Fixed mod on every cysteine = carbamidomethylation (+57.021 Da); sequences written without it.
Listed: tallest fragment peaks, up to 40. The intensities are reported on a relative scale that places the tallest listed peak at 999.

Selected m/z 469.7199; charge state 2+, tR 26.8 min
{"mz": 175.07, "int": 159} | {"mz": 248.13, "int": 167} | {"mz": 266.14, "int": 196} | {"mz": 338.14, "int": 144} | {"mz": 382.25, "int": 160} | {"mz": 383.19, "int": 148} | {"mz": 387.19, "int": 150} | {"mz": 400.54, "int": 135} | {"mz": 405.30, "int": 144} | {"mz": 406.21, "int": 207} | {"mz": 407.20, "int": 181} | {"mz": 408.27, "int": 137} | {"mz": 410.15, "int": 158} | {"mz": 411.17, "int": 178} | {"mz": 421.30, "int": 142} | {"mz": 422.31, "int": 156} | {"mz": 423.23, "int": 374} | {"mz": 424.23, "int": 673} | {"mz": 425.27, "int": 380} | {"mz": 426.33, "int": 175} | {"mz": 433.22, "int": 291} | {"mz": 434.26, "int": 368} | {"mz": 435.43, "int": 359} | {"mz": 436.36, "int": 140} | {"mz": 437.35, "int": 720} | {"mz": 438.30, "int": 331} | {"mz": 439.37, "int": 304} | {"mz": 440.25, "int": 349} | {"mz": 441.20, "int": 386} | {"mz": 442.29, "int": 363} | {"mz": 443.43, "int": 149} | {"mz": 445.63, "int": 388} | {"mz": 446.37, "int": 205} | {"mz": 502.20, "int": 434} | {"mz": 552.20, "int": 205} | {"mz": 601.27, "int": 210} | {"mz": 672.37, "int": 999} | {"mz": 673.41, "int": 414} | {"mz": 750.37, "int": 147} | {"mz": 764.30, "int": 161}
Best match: S(+27.99)RDDVYR
ID confidence: 50%
Next best: (+27.99)-SRDDVYR (25%)
These differ only in where the modification sits.
Observed mass: 937.425 Da
Identified fragments (best match): {"y1": 175.07, "y2": 338.14, "y3": 437.35, "y4": 552.20, "b3": 387.19, "b4": 502.20, "b5": 601.27, "b6": 764.30}

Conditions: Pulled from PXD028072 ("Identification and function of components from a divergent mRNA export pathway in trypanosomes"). Species sampled: Trypanosoma cruzi Dm28c. Recorded for this sample: strain: Dm28c; treatment: pull-down bait TcSub2. For digestion, trypsin was used. Which instrument? LTQ Orbitrap XL ETD. Fragment tolerance: 0.5 m/z.